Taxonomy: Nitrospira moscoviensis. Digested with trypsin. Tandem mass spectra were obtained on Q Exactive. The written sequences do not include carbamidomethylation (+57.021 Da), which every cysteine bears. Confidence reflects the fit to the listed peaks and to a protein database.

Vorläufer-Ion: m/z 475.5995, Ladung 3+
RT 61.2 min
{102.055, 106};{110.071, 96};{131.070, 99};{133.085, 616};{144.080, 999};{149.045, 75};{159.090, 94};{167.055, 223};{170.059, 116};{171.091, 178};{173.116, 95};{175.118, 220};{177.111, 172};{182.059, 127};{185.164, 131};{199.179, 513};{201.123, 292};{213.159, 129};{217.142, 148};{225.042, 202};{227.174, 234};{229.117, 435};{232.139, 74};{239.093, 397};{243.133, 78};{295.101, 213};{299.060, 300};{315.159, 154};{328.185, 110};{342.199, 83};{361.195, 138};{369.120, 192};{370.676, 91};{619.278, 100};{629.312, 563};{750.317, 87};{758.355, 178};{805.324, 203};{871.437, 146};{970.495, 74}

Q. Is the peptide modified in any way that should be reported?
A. None to report.

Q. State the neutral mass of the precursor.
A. 1423.777 Da [(m/z − 1.00728) × 3].

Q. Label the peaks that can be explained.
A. 175.118 = y1 +R | 232.139 = y2 +G | 629.312 = y5 +PYH | 315.159 = y5++ | 758.355 = y6 +E | 871.437 = y7 +L | 227.174 = b2 +LL | 370.676 = y6-H2O++ | 199.179 = a2 | 328.185 = int VEV | 342.199 = int LVE | 102.055 = immonium E | 110.071 = immonium H

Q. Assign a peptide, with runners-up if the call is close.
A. LLVEVLEPYHGR, almost certain, 99%

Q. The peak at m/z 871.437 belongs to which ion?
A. The ion at m/z 871.437 is y7, corresponding to the last 7 residues (LEPYHGR), charge 1+.